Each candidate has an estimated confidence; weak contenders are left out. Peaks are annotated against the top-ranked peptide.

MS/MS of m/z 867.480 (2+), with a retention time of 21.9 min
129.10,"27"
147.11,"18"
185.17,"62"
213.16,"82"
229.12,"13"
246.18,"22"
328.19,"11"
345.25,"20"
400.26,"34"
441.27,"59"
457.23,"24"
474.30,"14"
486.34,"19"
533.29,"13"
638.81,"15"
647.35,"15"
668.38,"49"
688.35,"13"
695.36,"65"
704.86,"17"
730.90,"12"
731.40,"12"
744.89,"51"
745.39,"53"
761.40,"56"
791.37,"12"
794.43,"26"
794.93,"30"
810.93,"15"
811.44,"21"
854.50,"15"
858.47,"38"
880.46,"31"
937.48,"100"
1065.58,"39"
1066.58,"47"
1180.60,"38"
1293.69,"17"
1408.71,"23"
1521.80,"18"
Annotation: 937.48 y9; 213.16 b2; 695.36 b13++; 185.17 a2; 441.27 b4; 761.40 y14++; 745.39 b14++ iso1; 744.89 b14++; 668.38 y6; 1066.58 b10; 1065.58 y10; 1180.60 y11; 858.47 parent-H2O++; 880.46 y8; 794.93 b15++ iso1; 129.10 y1-H2O; 794.43 b15++; 457.23 int. LDLD; 1408.71 y13; 246.18 y2; 811.44 y15++ iso1; 345.25 y3; 1521.80 y14; 147.11 y1; 1293.69 y12; 704.86 y13++; 647.35 y12++; 854.50 b8; 810.93 y15++; 474.30 y4; 533.29 y10++; 229.12 int. LD; 328.19 int. VLD
Interpretation: IVLDLDKGPDGHEVVK 99%
Chemical formula: C77H128N20O25
Backbone bonds with an ion: 13 of 15
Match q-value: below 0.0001

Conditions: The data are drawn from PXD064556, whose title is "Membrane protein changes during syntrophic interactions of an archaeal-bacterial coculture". Species in the dataset: Nitratidesulfovibrio vulgaris str. Hildenborough and Methanococcus maripaludis S2. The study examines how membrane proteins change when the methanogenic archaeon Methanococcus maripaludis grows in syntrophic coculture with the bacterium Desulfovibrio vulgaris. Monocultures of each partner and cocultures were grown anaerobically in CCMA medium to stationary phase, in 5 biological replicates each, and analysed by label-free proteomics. Experimental condition: material: whole cells; medium: CCMA medium, anaerobic, 37 °C; time: stationary phase. The sample was digested using trypsin. Spectra were acquired by HCD fragmentation; the instrument was Orbitrap Exploris 480.